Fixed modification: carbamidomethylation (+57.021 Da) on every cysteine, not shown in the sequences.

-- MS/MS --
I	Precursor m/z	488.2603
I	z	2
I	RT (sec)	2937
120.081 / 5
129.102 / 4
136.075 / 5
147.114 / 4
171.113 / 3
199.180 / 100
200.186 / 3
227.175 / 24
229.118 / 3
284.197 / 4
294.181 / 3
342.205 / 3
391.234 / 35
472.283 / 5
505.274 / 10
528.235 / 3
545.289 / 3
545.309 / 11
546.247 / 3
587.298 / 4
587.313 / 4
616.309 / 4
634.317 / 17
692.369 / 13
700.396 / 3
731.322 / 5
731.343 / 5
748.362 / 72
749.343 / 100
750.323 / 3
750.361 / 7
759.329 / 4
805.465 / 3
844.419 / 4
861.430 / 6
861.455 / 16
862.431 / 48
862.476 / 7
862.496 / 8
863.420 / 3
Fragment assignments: 147.11 is y1 | 294.18 is y2 | 391.23 is y3 | 505.27 is y4 | 634.32 is y5 | 749.34 is y6 | 862.43 is y7 | 227.18 is b2 | 342.21 is b3 | 129.10 is y1-H2O | 616.31 is y5-H2O | 731.34 is y6-H2O | 844.42 is y7-H2O | 199.18 is a2 | 229.12 is int(LN[+0.9840]) | 120.08 is Imm-F
Top candidate: LLN[+0.9840]ENPFK
Posterior probability: 98%
Close rivals: none close
Share of listed intensity explained: 65%; Cleavages seen: 7 of 7; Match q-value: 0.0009

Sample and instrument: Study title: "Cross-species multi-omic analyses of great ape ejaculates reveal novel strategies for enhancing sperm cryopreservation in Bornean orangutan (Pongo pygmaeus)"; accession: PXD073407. Species in the dataset: Pan troglodytes and Pongo pygmaeus. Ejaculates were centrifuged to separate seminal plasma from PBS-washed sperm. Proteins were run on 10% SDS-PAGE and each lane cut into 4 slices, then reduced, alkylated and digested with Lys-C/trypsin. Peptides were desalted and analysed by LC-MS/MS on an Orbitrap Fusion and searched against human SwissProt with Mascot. Recorded for this sample: material: sperm cells. The proteins were cleaved with trypsin. The data come from Orbitrap Fusion.